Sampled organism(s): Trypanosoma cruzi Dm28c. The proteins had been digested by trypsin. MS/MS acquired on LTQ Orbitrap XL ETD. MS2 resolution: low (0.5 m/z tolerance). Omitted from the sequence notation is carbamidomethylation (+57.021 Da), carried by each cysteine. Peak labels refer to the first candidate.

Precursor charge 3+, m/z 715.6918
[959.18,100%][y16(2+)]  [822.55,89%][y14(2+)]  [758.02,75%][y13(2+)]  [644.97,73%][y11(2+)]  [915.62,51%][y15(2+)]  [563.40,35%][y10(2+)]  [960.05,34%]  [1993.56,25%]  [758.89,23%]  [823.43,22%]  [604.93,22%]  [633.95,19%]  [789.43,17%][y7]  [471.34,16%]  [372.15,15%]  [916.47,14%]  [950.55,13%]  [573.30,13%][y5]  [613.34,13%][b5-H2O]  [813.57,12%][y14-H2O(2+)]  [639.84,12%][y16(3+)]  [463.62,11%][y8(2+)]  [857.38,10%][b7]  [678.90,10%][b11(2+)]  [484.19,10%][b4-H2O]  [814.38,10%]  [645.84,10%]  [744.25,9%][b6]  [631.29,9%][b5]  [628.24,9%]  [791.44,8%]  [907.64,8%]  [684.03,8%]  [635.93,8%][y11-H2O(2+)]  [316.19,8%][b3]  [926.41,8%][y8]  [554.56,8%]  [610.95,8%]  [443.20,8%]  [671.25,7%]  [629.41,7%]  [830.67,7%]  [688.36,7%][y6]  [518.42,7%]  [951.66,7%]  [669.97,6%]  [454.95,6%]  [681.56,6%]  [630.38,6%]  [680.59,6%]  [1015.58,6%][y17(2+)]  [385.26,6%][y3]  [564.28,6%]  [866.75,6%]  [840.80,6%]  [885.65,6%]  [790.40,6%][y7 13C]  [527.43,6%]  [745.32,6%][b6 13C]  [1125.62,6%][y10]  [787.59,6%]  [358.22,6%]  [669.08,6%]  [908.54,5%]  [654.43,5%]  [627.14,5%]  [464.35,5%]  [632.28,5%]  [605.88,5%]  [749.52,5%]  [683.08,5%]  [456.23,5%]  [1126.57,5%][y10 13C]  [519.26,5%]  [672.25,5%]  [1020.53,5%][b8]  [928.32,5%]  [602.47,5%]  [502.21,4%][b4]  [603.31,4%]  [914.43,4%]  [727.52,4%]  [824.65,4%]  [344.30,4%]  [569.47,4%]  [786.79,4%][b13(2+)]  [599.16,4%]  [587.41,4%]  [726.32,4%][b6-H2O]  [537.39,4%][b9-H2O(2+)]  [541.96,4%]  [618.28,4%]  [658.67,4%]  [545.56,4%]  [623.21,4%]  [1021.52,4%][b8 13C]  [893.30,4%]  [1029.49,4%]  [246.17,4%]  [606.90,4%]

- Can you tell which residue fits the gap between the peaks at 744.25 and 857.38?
  The residue matching the gap of 113.13 is leucine or isoleucine (L/I), residue mass 113.08.

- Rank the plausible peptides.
  DLSWEIIYAQHTDSTPIR - confident, 99%

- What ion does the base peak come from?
  m/z 959.18 is labelled y16(2+), which refers to the last 16 residues (SWEIIYAQHTDSTPIR), charge 2+.

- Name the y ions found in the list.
  y3, y5, y6, y7, y8, y10, y11, y13, y14, y15, y16 and y17.

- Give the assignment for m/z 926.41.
  The annotation at m/z 926.41 is y8, which stands for the last 8 residues (HTDSTPIR), charge 1+.

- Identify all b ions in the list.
  b3, b4, b5, b6, b7, b8, b11 and b13.